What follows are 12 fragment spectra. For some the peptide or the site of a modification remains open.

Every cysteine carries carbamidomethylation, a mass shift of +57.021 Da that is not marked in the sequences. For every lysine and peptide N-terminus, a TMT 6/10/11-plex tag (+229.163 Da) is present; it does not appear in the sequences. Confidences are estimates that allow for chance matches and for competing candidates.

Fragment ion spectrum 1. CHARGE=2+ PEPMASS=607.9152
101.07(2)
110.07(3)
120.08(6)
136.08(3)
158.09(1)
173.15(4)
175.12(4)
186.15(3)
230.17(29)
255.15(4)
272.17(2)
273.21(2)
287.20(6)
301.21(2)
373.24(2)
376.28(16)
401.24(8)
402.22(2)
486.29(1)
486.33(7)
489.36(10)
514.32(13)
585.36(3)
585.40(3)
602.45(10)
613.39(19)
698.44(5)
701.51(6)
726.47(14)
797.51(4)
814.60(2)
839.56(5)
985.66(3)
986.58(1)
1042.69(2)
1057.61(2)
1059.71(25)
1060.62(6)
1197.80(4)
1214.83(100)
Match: GNLVIIK
Chance of being right: 95%
Assignments: 230.17 = tag ion, 373.24 = a2, 376.28 = y1, 401.24 = b2, 486.33 = a3, 489.36 = y2, 514.32 = b3, 585.40 = a4, 602.45 = y3, 613.39 = b4, 701.51 = y4, 726.47 = b5, 814.60 = y5, 839.56 = b6, 1214.83 = p

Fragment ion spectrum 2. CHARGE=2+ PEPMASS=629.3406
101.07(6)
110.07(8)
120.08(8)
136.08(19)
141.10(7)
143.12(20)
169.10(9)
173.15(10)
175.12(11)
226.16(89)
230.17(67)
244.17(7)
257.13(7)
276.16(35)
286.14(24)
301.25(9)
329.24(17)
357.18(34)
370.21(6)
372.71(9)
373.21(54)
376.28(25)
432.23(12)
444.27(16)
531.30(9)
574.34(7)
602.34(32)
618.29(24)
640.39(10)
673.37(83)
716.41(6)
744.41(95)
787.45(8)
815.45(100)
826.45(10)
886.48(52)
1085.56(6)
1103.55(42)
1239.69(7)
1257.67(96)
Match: unidentified

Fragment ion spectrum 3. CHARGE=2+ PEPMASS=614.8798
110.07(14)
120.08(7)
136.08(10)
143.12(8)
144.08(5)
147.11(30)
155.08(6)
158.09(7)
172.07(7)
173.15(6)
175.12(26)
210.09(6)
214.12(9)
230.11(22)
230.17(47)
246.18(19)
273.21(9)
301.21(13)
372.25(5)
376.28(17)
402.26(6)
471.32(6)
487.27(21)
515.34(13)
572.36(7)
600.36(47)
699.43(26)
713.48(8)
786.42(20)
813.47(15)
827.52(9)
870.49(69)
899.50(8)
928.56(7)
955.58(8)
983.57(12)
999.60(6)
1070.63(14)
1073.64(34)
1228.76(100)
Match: ATLVVNNIR
Chance of being right: 75%
Close rivals: ATLVVNNLR (prob. 5%); something else (prob. 20%)
Assignments under the best match: 158.09 = y1-NH3, 175.12 = y1, 230.17 = tag ion, 273.21 = a1, 301.21 = b1, 402.26 = b2, 515.34 = b3, 713.48 = b5, 827.52 = b6, 928.56 = y8, 1228.76 = p

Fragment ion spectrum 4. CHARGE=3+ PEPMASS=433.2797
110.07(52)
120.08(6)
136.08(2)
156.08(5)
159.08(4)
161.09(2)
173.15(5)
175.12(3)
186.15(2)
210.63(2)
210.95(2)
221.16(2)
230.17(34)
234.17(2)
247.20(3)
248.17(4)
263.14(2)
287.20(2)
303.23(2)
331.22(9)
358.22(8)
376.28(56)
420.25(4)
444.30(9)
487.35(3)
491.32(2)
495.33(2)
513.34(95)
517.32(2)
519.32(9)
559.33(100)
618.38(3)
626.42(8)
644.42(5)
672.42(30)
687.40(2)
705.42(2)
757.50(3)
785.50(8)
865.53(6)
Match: TIDLLHK
Chance of being right: 99%
Assignments: 110.07 = immonium H, 230.17 = tag ion, 303.23 = a1, 331.22 = b1, 376.28 = y1, 444.30 = b2, 495.33 = y2-H2O, 513.34 = y2, 559.33 = b3, 626.42 = y3, 644.42 = a4, 672.42 = b4, 757.50 = a5, 785.50 = b5

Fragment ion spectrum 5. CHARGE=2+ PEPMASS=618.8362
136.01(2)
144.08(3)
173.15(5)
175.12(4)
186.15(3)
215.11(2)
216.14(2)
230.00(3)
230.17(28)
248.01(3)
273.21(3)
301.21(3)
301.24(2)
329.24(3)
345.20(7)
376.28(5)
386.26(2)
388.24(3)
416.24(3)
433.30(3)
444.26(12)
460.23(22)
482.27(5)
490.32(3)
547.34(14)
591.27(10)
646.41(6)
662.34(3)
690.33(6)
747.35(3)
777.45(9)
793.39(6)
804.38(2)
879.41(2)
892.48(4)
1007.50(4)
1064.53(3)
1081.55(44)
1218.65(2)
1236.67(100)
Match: DDMVGGGK
Chance of being right: 99%
Assignments: 230.17 = tag ion, 345.20 = b1, 376.28 = y1, 433.30 = y2, 460.23 = b2, 490.32 = y3, 547.34 = y4, 591.27 = b3, 646.41 = y5, 662.34 = a4, 690.33 = b4, 747.35 = b5, 777.45 = y6, 804.38 = b6, 892.48 = y7, 1236.67 = p

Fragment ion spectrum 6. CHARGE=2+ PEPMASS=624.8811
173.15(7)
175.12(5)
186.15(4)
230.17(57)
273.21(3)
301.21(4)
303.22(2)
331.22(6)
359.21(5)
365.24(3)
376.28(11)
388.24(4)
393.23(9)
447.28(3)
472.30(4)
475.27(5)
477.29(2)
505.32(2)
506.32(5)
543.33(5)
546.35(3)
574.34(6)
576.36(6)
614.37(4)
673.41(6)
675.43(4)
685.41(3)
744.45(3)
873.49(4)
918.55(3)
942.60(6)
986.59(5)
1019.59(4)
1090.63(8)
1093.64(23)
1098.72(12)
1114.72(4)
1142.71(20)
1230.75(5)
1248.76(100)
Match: TGSVVAQ[Deamidated]K
Chance of being right: 99%
Assignments: 230.17 = tag ion, 303.22 = a1, 331.22 = b1, 376.28 = y1, 388.24 = b2, 447.28 = a3, 475.27 = b3, 505.32 = y2, 546.35 = a4, 574.34 = b4, 576.36 = y3, 673.41 = b5, 675.43 = y4, 744.45 = b6, 873.49 = b7, 918.55 = y7, 1248.76 = p

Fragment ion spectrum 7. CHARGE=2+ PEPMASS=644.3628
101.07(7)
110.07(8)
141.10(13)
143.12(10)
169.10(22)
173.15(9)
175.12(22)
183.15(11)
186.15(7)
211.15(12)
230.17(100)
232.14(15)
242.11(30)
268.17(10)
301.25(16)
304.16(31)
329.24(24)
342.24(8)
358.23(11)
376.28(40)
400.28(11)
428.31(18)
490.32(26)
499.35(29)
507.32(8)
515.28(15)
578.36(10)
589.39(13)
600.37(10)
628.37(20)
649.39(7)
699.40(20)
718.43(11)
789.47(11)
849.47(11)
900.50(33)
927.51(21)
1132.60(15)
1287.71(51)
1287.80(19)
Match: VAVIGGAADER via the M+1 peak
Chance of being right: 90%
Assignments: 175.12 = y1, 230.17 = tag ion, 301.25 = a1, 304.16 = y2, 329.24 = b1, 400.28 = b2, 499.35 = b3

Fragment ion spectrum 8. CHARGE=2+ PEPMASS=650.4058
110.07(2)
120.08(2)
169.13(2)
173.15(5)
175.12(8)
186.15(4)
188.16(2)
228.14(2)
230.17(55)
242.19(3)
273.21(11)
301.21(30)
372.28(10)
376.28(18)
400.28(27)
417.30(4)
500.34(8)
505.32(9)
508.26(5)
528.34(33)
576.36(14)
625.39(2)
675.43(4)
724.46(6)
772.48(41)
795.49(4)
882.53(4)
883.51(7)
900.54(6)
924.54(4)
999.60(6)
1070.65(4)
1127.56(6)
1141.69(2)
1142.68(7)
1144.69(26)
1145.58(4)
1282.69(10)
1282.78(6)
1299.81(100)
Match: AVQPVAEK
Chance of being right: 99%
Assignments: 228.14 = int(VQ), 230.17 = tag ion, 273.21 = a1, 301.21 = b1, 372.28 = a2, 376.28 = y1, 400.28 = b2, 500.34 = a3, 505.32 = y2, 528.34 = b3, 576.36 = y3, 625.39 = b4, 675.43 = y4, 724.46 = b5, 772.48 = y5, 795.49 = b6, 882.53 = y6-H2O, 883.51 = y6-NH3, 900.54 = y6, 924.54 = b7, 999.60 = y7, 1299.81 = p

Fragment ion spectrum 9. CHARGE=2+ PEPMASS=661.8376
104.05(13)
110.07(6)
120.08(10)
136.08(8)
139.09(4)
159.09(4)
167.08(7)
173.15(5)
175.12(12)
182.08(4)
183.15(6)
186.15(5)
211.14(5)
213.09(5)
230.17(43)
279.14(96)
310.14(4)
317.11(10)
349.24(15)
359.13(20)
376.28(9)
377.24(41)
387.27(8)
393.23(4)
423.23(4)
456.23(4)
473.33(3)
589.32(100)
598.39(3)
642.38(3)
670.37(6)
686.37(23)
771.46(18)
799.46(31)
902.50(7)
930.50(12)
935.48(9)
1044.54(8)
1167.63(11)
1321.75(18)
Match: FPDPLMNPY
Chance of being right: 99%
Assignments: 104.05 = immonium M, 120.08 = immonium F, 136.08 = immonium Y, 182.08 = y1, 183.15 = int(PL-CO), 211.14 = int(PL), 213.09 = int(PD), 230.17 = tag ion, 279.14 = y2, 310.14 = int(PDP), 349.24 = a1, 377.24 = b1, 423.23 = int(PDPL), 456.23 = int(PLMN), 589.32 = b3, 686.37 = b4, 771.46 = a5, 799.46 = b5, 902.50 = a6, 930.50 = b6, 1044.54 = b7

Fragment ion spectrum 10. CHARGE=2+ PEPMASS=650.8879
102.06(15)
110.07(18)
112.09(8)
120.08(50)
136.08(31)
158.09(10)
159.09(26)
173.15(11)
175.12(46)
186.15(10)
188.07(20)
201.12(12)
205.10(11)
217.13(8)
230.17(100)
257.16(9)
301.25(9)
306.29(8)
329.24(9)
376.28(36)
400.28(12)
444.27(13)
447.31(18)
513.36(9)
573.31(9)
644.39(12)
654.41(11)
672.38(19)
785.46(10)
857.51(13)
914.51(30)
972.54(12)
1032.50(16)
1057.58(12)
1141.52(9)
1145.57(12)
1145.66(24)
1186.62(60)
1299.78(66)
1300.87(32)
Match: VDEVLEIVR
Chance of being right: 99%
Assignments: 102.06 = immonium E, 112.09 = immonium R-NH3, 158.09 = y1-NH3, 175.12 = y1, 230.17 = tag ion, 257.16 = y2-NH3, 301.25 = a1, 329.24 = b1, 444.27 = b2, 573.31 = b3, 672.38 = b4, 785.46 = b5, 857.51 = y7, 914.51 = b6, 972.54 = y8

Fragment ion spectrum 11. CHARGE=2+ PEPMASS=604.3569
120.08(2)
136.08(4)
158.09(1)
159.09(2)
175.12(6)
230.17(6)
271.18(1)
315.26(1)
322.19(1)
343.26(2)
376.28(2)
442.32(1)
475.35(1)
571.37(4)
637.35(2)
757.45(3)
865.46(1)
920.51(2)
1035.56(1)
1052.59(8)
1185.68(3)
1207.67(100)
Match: LVEWYLR
Chance of being right: 99%
Assignments: 136.08 = immonium Y, 158.09 = y1-NH3, 159.09 = immonium W, 175.12 = y1, 230.17 = tag ion, 271.18 = y2-NH3, 315.26 = a1, 343.26 = b1, 442.32 = b2, 571.37 = b3, 637.35 = y4, 757.45 = b4, 865.46 = y6, 920.51 = b5

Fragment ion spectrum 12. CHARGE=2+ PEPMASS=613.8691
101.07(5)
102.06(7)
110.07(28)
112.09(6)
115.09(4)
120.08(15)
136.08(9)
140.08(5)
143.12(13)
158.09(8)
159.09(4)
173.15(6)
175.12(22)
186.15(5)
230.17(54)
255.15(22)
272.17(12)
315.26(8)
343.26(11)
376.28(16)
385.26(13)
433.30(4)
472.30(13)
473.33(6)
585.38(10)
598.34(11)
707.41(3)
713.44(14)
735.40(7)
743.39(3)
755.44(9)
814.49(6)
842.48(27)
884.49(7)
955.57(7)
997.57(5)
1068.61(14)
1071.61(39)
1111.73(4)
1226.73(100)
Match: LELQQ[Deamidated]LPR
Chance of being right: 98%
Assignments: 101.07 = immonium Q, 102.06 = immonium E, 112.09 = immonium R-NH3, 158.09 = y1-NH3, 175.12 = y1, 230.17 = tag ion, 255.15 = y2-NH3, 272.17 = y2, 315.26 = a1, 343.26 = b1, 385.26 = y3, 472.30 = b2, 585.38 = b3, 713.44 = b4, 755.44 = y6, 814.49 = a5, 842.48 = b5, 884.49 = y7, 955.57 = b6, 1226.73 = p

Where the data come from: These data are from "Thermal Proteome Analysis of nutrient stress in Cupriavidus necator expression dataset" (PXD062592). Species: Cupriavidus necator H16. Protease: trypsin. MS instrument: Q Exactive. Multiply charged fragments may be listed at their singly charged m/z, since the data were charge-deconvoluted.